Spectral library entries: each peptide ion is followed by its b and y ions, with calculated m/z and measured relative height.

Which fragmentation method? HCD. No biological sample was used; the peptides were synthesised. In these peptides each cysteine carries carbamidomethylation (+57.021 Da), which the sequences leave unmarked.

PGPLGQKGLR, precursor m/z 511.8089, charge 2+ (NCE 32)
[155.081,22.0] b2
[175.119,16.0] y1
[252.134,8.0] b3
[288.203,1.0] y2
[329.703,3.0] y6^2
[345.224,10.0] y3
[365.218,6.0] b4
[386.245,8.0] y7^2
[422.240,3.0] b5
[434.772,100.0] y8^2
[463.283,93.0] y9^2
[473.319,8.0] y4
[550.298,1.0] b6
[601.378,8.0] y5
[658.399,59.0] y6
[678.393,2.0] b7
[735.415,1.0] b8
[771.484,17.0] y7
[848.499,2.0] b9
[868.536,18.0] y8
[925.558,28.0] y9

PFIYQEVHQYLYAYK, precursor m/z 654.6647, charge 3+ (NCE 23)
[147.113,6.0] y1
[245.128,55.0] b2
[310.176,6.0] y2
[358.213,17.0] b3
[381.213,4.0] y3
[507.756,8.0] b8^2
[521.276,3.0] b4
[543.274,10.0] y8^2
[544.277,5.0] y4
[571.785,7.0] b9^2
[592.809,17.0] y9^2
[649.334,14.0] b5
[653.317,5.0] b10^2
[657.330,6.0] y10^2
[709.859,8.0] b11^2
[721.359,10.0] y11^2
[778.377,8.0] b6
[791.390,5.0] b12^2
[802.891,59.0] y12^2
[820.424,6.0] y6
[826.909,5.0] b13^2
[859.433,100.0] y13^2
[877.445,3.0] b7
[932.967,35.0] y14^2
[948.483,7.0] y7
[1085.542,5.0] y8
[1184.610,1.0] y9

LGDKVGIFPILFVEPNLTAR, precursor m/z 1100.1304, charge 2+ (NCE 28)
[175.119,4.0] y1
[414.235,24.0] b4
[513.303,44.0] b5
[570.325,16.0] b6
[671.383,28.0] y6
[683.409,68.0] b7
[800.426,16.0] y7
[830.477,84.0] b8
[899.495,20.0] y8
[957.564,12.0] y17^2
[1040.614,12.0] b10
[1046.563,24.0] y9
[1153.698,12.0] b11
[1159.647,20.0] y10
[1369.784,100.0] y12
[1399.835,4.0] b13
[1516.852,48.0] y13
[1528.877,8.0] b14
[1686.958,16.0] y15